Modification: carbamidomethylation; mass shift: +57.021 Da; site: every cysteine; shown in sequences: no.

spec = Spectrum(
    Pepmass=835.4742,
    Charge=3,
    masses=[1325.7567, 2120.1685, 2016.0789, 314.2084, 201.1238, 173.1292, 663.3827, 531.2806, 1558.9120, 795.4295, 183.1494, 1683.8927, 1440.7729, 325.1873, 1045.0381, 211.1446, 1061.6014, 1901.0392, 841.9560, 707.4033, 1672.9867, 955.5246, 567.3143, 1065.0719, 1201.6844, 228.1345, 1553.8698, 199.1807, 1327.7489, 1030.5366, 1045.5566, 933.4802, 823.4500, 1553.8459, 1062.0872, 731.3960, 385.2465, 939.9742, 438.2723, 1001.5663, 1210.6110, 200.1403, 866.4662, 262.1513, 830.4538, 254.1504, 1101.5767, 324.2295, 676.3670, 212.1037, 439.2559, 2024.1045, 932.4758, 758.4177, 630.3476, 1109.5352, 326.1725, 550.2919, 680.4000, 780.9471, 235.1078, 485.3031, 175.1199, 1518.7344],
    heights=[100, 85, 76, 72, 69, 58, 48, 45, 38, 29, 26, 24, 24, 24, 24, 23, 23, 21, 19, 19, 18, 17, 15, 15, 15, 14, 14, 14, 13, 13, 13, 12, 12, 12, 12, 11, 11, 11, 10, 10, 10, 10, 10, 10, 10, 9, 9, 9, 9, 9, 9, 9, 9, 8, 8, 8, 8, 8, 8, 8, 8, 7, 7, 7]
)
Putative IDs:
1. SLLAPLNLEIDPNIQIVRTQEK, probability 0.90
Bond coverage: 9 of 21 | From protein: Keratin, type II cytoskeletal 8 (krt8, Q6NWF6) | Location: 95-116
Fragment annotation: 1001.57 = y8, 1325.76 = y11, 663.38 = y11++, 1440.77 = y12, 1553.87 = y13, 841.96 = y14++, 955.52 = y16++, 2120.17 = y18, 201.12 = b2, 314.21 = b3, 385.25 = b4, 173.13 = a2, 183.15 = int PL-CO, 200.14 = int LN-CO, 211.14 = int PL, 212.10 = int PN, 228.13 = int LN, 325.19 = int PLN, 326.17 = int IDP, 438.27 = int PLNL, 567.31 = int PLNLE, 680.40 = int PLNLEI

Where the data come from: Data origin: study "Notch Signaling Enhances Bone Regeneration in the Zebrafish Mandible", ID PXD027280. The origin of the sample is Danio rerio. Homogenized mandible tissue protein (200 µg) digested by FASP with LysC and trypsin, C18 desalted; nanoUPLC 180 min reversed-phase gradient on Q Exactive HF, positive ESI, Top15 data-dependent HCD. Experimental condition: material: regenerating mandible tissue. Proteolysis: trypsin. Mass spectrometer used: Q Exactive HF. The peak lists were processed by MaxQuant, which moves fragments of known charge to their 1+ m/z.